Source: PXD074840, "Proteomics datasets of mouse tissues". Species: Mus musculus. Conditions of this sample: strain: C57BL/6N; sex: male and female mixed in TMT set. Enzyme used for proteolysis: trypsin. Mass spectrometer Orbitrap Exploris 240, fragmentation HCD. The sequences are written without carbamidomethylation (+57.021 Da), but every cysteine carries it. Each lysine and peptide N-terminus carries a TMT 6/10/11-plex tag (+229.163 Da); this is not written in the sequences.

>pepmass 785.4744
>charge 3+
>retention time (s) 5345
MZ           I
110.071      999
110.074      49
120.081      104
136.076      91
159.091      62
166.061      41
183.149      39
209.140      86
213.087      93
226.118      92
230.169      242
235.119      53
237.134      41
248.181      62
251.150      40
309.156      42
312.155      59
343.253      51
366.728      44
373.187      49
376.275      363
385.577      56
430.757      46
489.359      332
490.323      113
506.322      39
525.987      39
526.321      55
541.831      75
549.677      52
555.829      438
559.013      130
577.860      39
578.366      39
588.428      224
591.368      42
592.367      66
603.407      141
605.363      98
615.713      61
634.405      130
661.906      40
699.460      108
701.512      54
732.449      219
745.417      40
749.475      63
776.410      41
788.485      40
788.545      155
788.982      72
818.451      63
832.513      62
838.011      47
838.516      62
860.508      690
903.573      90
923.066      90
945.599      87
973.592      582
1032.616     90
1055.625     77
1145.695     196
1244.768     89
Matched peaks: 376.28 y1, 489.36 y2, 588.43 y3, 701.51 y4, 788.55 y5, 903.57 y6, 1032.62 y7, 1145.70 y8, 1244.77 y9, 343.25 b1, 490.32 b2, 603.41 b3, 732.45 b4, 860.51 b5, 973.59 b6, 555.83 b7^2, 605.36 b8^2, 661.91 b9^2, 818.45 b12-H2O^2, 832.51 a5, 945.60 a6, 209.14 int HV-CO, 237.13 int HV, 251.15 int IH, 110.07 H immonium, 120.08 F immonium, 230.17 intact tag
Putative IDs:
1) LFLEQIHVLEN[+0.9840]SLVLK [very strong]
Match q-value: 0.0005; Observed mass: 2353.401 Da